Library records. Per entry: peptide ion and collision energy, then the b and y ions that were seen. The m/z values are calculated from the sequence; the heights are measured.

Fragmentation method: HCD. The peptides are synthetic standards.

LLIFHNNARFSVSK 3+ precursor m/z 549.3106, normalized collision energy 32
147.113 170 y1
227.175 689 b2
234.145 220 y2
333.213 30 y3
340.259 70 b3
511.773 190 y9++
540.309 50 b9++
567.314 40 y5
580.302 989 y10++
653.836 999 y11++
657.359 70 b11++
706.893 20 b12++
710.378 779 y12++
723.415 20 y6
750.410 20 b13++
766.920 200 y13++
794.452 40 y7
908.495 80 y8
1022.538 250 y9
1159.597 70 y10
1306.665 10 y11

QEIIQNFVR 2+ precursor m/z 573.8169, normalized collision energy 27
175.119 160 y1
258.108 340 b2
274.187 90 y2
332.182 40 y5++
371.193 180 b3
388.724 150 y6++
421.256 130 y3
445.266 50 y7++
484.277 30 b4
535.299 509 y4
663.357 999 y5
776.441 629 y6
889.525 450 y7
1018.568 50 y8

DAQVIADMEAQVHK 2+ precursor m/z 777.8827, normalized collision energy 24
147.113 70 y1
187.071 70 b2
284.172 120 y2
315.130 579 b3
383.240 80 y3
414.198 799 b4
511.299 70 y4
527.282 310 b5
571.287 70 y10++
582.336 110 y5
598.320 130 b6
620.821 120 y11++
684.851 160 y12++
711.378 110 y6
713.346 80 b7
720.369 50 y13++
842.419 180 y7
844.387 40 b8
957.446 400 y8
973.430 60 b9
1028.483 999 y9
1044.467 40 b10
1141.567 749 y10
1240.635 210 y11
1271.594 40 b12
1408.653 40 b13

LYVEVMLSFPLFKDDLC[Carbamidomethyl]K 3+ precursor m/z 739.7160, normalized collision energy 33
147.113 80 y1
277.155 999 b2
307.143 200 y2
376.223 170 b3
420.228 130 y3
463.226 20 y7++
505.266 130 b4
535.254 100 y4
568.294 490 y9++
604.334 40 b5
641.829 180 y10++
650.281 140 y5
685.345 180 y11++
735.375 30 b6
741.887 210 y12++
778.376 170 y6
807.407 290 y13++
856.941 170 y14++
921.462 170 y15++
925.445 210 y7
970.997 150 y16++
1038.529 80 y8
1052.528 20 y17++
1135.582 939 y9
1282.650 180 y10
1369.682 290 y11
1482.766 100 y12
1613.807 30 y13

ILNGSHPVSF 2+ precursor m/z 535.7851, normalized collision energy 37
166.086 799 y1
227.175 639 b2
253.118 619 y2
341.218 50 b3
352.187 40 y3
449.239 969 y4
479.243 40 y9++
586.298 290 y5
622.331 130 b6
673.330 90 y6
719.383 50 b7
730.352 290 y7
818.452 40 b8
844.395 999 y8
957.479 460 y9

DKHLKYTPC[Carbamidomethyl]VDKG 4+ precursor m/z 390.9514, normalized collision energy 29
191.098 40 b3++
204.134 490 y2
209.618 40 y4++
244.129 340 b2
296.164 40 b7+++
311.687 20 b5++
319.161 679 y3
328.515 160 b8+++
338.160 190 y6++
381.188 70 b3
381.859 50 b9+++
393.219 120 b6++
418.230 839 y4
443.743 999 b7++
492.269 210 b8++
494.272 160 b4
572.284 120 b9++
578.260 300 y5
622.367 30 b5
675.313 50 y6
785.430 20 b6
886.478 80 b7

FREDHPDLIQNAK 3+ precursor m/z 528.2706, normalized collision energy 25
343.156 77 b5++
449.196 230 b7++
449.753 999 y8++
505.738 77 b8++
685.305 384 b5

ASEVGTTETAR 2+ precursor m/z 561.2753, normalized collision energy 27
159.076 110 b2
175.119 50 y1
288.119 340 b3
347.204 30 y3
387.187 180 b4
417.719 40 y8++
444.209 40 b5
476.246 70 y4
482.241 70 y9++
525.757 50 y10++
577.294 170 y5
678.342 170 y6
735.363 999 y7
834.432 420 y8
963.474 90 y9

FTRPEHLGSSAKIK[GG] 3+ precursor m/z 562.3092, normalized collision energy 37
249.123 30 b2
261.156 310 y1
316.164 20 b5++
374.240 230 y2
384.693 689 b6++
405.224 150 b3
441.235 100 b7++
469.746 110 b8++
502.335 150 y3
513.262 50 b9++
527.804 20 y9++
556.778 30 b10++
573.372 80 y4
592.296 40 b11++
631.320 809 b5
656.344 100 b12++
660.404 90 y5
712.886 40 b13++
747.436 280 y6
768.379 999 b6
804.457 370 y7
881.463 30 b7
917.541 70 y8
938.484 30 b8
1183.585 30 b11
1311.680 20 b12

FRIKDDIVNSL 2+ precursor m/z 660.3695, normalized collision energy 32
132.102 100 y1
219.134 420 y2
304.177 80 b2
333.177 190 y3
388.208 230 b6++
417.261 30 b3
432.245 30 y4
444.751 210 b7++
494.285 170 b8++
545.356 80 b4
551.306 230 b9++
594.822 160 b10++
660.383 999 b5
775.410 709 b6
888.494 490 b7
987.562 919 b8
1101.605 270 b9

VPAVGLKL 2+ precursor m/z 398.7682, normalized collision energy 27
132.102 50 y1
197.128 70 b2
260.197 90 y2
268.166 80 b3
349.234 999 y7++
367.234 10 b4
373.281 10 y3
430.302 100 y4
529.371 170 y5
537.340 20 b6
600.408 250 y6
697.461 260 y7

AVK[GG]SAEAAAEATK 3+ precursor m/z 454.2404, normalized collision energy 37
147.113 480 y1
171.113 250 b2
248.160 709 y2
319.198 679 y3
413.251 200 b3
448.240 500 y4
500.283 80 b4
519.277 999 y5
571.320 100 b5
590.314 829 y6
661.352 460 y7
700.362 170 b6
771.400 90 b7
790.394 120 y8
861.431 80 y9
948.463 60 y10

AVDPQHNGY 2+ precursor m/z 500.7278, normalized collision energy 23
171.113 460 b2
182.081 70 y1
239.103 20 y2
286.140 410 b3
353.146 10 y3
358.162 150 y6++
410.191 20 b8++
415.675 320 y7++
465.209 40 y8++
490.204 60 y4
618.263 20 y5
648.310 30 b6
715.316 719 y6
762.353 20 b7
819.374 40 b8
830.343 999 y7
929.411 20 y8

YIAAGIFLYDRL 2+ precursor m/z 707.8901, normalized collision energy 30
132.102 20 y1
277.155 669 b2
288.203 190 y2
348.192 400 b3
403.230 70 y3
419.229 40 b4
476.250 120 b5
566.293 210 y4
589.334 30 b6
679.377 200 y5
736.403 20 b7
826.446 589 y6
939.530 130 y7
996.551 490 y8
1067.588 370 y9
1138.625 999 y10
1251.710 30 y11